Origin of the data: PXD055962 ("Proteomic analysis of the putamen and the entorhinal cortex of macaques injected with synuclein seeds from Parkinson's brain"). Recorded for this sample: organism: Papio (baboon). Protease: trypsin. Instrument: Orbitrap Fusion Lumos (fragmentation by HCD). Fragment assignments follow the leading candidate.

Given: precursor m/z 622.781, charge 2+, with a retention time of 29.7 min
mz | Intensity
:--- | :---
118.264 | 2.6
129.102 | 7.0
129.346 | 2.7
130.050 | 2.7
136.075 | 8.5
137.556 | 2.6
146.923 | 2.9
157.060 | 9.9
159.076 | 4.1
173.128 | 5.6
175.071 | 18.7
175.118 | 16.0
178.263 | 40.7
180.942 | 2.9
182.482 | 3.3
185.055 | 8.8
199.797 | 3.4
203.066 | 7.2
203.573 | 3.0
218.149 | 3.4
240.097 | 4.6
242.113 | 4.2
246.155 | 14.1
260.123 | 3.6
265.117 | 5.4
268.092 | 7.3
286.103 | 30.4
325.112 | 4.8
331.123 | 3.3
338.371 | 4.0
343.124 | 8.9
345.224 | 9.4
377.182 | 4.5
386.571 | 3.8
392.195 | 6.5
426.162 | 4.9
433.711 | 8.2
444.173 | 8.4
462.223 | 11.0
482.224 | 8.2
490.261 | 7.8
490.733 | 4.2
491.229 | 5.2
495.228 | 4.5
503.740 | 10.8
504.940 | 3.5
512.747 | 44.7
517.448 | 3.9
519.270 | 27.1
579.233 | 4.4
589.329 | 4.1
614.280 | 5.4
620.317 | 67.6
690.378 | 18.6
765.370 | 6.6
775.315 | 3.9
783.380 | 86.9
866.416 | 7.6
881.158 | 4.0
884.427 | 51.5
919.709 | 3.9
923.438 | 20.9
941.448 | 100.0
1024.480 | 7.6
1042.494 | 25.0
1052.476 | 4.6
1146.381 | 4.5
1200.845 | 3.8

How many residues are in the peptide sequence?
Number of residues: 11.

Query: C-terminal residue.
That is arginine (R).

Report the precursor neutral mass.
The value is 1243.547 Da, the product of (m/z − 1.00728) and 2.

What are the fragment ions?
136.075	imm. Y
159.076	int. TG
175.071	a2
175.118	y1
185.055	b2-18
203.066	b2
242.113	int. TGT-18
246.155	y2
260.123	int. TGT
265.117	int. TY
286.103	b3-18
343.124	b4-18
345.224	y3
392.195	y6^2
433.711	y7-18^2
444.173	b5-18
462.223	y8-18^2
512.747	y9-18^2
519.270	y4
620.317	y5
765.370	y6-18
783.380	y6
866.416	y7-18
884.427	y7
923.438	y8-18
941.448	y8
1024.480	y9-18
1042.494	y9

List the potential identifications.
DSTGTYTC(pam)VAR
Assignment confidence: 0.90

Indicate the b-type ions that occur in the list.
b2.

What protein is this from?
Neuronal cell adhesion molecule (NRCAM, A0A2I3LP58, Papio anubis), residues 518 to 528.

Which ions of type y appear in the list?
y1, y2, y3, y4, y5, y6, y7, y8 and y9.

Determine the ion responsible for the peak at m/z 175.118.
The peak at m/z 175.118 belongs to y1, i.e. the last residue (R), charge 1+.